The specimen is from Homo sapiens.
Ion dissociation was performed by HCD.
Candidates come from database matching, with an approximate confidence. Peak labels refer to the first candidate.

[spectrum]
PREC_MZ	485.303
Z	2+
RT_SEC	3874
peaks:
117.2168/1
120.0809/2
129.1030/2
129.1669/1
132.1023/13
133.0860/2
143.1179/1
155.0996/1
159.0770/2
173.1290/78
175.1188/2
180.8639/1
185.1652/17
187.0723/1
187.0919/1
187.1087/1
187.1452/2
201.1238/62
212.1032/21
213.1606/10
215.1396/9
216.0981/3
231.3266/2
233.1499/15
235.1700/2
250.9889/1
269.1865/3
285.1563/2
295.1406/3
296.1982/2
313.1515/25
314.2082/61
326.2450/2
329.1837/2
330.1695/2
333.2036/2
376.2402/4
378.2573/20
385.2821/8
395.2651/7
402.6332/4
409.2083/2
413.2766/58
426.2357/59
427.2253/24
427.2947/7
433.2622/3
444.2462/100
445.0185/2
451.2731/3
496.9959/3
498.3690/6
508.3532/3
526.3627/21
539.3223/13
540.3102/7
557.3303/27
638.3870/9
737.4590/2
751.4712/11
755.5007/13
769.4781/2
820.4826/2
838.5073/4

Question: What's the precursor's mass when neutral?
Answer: That works out to 968.591 Da: (m/z − 1.00728) × 2.

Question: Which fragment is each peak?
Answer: y1 132.1023; a2 173.1290; internal-LV-28 185.1652; b2 201.1238; internal-PN 212.1032; internal-LV 213.1606; y2-18 215.1396; internal-NT 216.0981; y2 233.1499; internal-PNT-18 295.1406; b3-18 296.1982; internal-PNT 313.1515; b3 314.2082; internal-LLV 326.2450; y3-18 329.1837; y3-17 330.1695; a4 385.2821; b4-18 395.2651; b4 413.2766; y4-18 426.2357; y4 444.2462; a5 498.3690; b5-18 508.3532; b5 526.3627; y5-18 539.3223; y5 557.3303; y6-18 638.3870; b7 737.4590; y7-18 751.4712; y7 769.4781; b8 838.5073

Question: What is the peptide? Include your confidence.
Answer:
1) SLLVIPNTL	0.99

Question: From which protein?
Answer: T-complex protein 1 subunit alpha (TCP1, P17987), residues 444 to 452.

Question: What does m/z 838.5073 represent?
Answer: The ion b8 gives the peak at m/z 838.5073; it corresponds to the first 8 residues (SLLVIPNT), charge 1+.

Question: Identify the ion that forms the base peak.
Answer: Peak m/z 444.2462 -> y4: the last 4 residues (PNTL), charge 1+.

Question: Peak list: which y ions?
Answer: y1, y2, y4, y5 and y7.